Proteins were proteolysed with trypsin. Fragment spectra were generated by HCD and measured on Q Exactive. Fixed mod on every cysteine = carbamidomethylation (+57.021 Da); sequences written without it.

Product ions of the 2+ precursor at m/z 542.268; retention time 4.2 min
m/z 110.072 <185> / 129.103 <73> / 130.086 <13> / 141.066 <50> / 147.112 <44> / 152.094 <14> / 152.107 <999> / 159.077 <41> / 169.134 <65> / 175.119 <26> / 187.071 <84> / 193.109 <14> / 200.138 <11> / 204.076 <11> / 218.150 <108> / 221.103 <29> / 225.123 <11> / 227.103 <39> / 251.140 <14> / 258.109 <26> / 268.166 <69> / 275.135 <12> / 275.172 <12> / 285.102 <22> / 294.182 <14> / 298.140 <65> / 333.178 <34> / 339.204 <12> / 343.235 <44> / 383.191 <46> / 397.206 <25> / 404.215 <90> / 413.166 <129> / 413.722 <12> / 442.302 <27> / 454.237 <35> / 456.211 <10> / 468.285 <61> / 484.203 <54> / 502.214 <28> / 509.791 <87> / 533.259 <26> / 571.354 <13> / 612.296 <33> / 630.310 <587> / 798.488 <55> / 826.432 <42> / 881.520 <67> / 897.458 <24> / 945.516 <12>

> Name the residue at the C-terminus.
K (lysine).

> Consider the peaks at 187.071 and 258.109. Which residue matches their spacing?
The gap comes to 71.038. The residue that fits is alanine (A), residue mass 71.037.

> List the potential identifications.
1. ADAK(+68.03)PEADAK (99%)

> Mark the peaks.
147.112	y1
218.150	y2
333.178	y3
404.215	y4
533.259	y5
630.310	y6
826.432	y7
413.722	y7++
187.071	b2
258.109	b3
129.103	y1-H2O
130.086	y1-NH3
200.138	y2-H2O
612.296	y6-H2O
159.077	a2
298.140	int. PEA
383.191	int. DAK(+68.03)
413.166	int. PEAD
484.203	int. PEADA